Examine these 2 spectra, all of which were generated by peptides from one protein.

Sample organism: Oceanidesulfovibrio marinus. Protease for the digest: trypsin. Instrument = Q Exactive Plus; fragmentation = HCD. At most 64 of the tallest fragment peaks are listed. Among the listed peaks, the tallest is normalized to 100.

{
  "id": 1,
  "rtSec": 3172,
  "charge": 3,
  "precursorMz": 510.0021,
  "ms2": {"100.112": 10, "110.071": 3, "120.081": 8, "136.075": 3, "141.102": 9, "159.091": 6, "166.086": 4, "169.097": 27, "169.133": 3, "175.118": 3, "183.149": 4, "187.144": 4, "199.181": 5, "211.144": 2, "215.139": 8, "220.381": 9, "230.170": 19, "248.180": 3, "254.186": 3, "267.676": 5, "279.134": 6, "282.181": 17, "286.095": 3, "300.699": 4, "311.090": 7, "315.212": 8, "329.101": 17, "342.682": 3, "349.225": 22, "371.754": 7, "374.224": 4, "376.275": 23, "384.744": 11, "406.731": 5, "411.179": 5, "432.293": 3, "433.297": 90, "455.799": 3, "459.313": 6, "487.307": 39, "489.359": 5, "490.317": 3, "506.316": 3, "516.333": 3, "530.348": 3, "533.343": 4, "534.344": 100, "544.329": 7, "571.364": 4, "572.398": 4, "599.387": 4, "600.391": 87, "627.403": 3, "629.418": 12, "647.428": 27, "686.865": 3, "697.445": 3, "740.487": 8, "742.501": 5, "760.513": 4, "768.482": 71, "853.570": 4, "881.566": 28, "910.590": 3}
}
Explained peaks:
mz,ion
141.102,internal PA-CO
169.097,internal PA
183.149,internal IP-CO
187.144,internal LT-CO
211.144,internal IP
215.139,internal LT
230.170,cleaved tag
267.676,y3++
282.181,internal IPA
315.212,y4-H2O++
371.754,y5-H2O++
374.224,b2+
376.275,y1+
433.297,y2+
455.799,y7-H2O++
459.313,a3+
487.307,b3+
516.333,y3-H2O+
534.344,y3+
572.398,a4+
600.391,b4+
629.418,y4-H2O+
647.428,y4+
697.445,b5+
740.487,a6+
742.501,y5-H2O+
760.513,y5+
768.482,b6+
853.570,a7+
881.566,b7+
910.590,y7-H2O+
Best candidate: [TMT6plex]-SGIIPALLTGK[TMT6plex]
Conf.: 0.99

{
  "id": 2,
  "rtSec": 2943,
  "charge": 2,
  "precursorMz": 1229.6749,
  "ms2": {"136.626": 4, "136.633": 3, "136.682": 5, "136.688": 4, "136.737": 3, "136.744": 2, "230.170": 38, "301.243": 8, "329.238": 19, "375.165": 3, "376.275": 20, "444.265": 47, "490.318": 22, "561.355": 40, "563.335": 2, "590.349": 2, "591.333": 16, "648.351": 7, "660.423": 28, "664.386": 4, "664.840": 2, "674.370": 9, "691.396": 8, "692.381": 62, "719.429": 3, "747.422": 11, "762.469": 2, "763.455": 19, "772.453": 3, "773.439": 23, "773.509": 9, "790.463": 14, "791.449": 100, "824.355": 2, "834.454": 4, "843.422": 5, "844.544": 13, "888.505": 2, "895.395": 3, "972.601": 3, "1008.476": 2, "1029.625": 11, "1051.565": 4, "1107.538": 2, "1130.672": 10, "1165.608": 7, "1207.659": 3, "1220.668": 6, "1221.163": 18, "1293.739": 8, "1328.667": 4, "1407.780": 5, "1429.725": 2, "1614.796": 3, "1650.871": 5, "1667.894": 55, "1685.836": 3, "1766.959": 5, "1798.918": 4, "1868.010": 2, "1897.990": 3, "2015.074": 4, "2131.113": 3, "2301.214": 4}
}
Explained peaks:
mz,ion
230.170,cleaved tag
301.243,a1+
329.238,b1+
375.165,internal PYN
376.275,y1+
444.265,b2+
490.318,y2+
561.355,y3+
563.335,a3+
591.333,b3+
660.423,y4+
664.386,a4+
674.370,b4-H2O+
692.381,b4+
763.455,a5+
773.439,b5-H2O+
773.509,y5+
791.449,b5+
834.454,y13++
844.544,y6+
888.505,b6+
972.601,y7+
1029.625,y8+
1051.565,b7+
1130.672,y9+
1165.608,b8+
1220.668,precursor-H2O++
1221.163,precursor-NH3++
1293.739,y10+
1328.667,b9+
1407.780,y11+
1429.725,b10+
1614.796,b12+
1650.871,y13-NH3+
1667.894,y13+
1685.836,b13+
1766.959,y14+
1798.918,b14+
1868.010,y15+
1897.990,b15+
2015.074,y16+
Best candidate: [TMT6plex]-VN[Deamidated]FTVPYNYTGQAIVANK[TMT6plex]
Conf.: 0.99

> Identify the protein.
Amino acid ABC transporter substrate-binding protein (DQK91_17565, A0A6P1ZCS0).

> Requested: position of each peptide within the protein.
SGIIPALLTGK (94-104), VNFTVPYNYTGQAIVANK (122-139).

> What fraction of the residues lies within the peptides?
Covered residues: 29/277 (10%).